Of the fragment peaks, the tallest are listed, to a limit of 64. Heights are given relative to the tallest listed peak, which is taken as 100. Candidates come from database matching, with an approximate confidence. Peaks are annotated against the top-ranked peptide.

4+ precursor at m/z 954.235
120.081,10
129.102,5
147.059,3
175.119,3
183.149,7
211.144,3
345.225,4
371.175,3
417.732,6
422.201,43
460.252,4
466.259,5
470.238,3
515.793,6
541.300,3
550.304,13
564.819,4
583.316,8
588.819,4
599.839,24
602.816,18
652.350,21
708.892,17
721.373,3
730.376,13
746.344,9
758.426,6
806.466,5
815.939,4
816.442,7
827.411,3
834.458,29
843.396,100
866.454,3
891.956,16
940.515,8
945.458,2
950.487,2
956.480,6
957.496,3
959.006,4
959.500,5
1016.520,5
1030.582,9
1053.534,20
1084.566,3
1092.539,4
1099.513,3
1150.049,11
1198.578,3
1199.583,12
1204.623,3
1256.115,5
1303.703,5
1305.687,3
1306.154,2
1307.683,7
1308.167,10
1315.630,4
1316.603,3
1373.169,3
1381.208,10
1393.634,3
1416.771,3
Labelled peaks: {"immonium F": 120.081, "y1+": 175.119, "internal IP-CO": 183.149, "internal IP": 211.144, "y3+": 345.225, "internal PVC[+71.0371]": 371.175, "b7++": 417.732, "y8++": 422.201, "y4+": 460.252, "b8++": 466.259, "b9++": 515.793, "b10++": 602.816, "b11++": 652.350, "b12++": 708.892, "b6+": 721.373, "internal PKEIDF": 730.376, "y7+": 746.344, "b13++": 758.426, "a7+": 806.466, "b14++": 815.939, "b7-H2O+": 816.442, "b7+": 834.458, "y8+": 843.396, "y16++": 891.956, "b17-NH3++": 950.487, "y9+": 956.480, "b17++": 959.006, "b17++ 13C": 959.500, "b18++": 1016.520, "b9+": 1030.582, "y10+": 1053.534, "y20++": 1092.539, "y21++": 1150.049, "y22++": 1199.583, "b10+": 1204.623, "y23++": 1256.115, "b11+": 1303.703, "y12+": 1315.630, "b24++": 1381.208, "b12+": 1416.771}
Proposed peptide: EAHRLNIPVC[+71.0371]VLVDTNADPKEIDFPIPGNDDAVR (0.90)
Modifications: propionamide on C10 | Chemical formula: C166H265N47O54S | Monoisotopic mass: 3812.9156 Da | Intensity explained: 78% | Backbone bonds with an ion: 19 of 33 | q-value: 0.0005 | Protein match: Small ribosomal subunit protein uS2 (rpsB, B2UPX6) | Neutral mass: 3812.911 Da

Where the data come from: Sample organism: Akkermansia muciniphila ATCC BAA-835. Experimental condition: strain: MucT (ATCC BAA-835); material: cells; medium: basal medium; treatment: vehicle control; time: 12 h. Peptides were generated by digestion with trypsin. The spectra come from Orbitrap Exploris 480, and fragmentation was by HCD.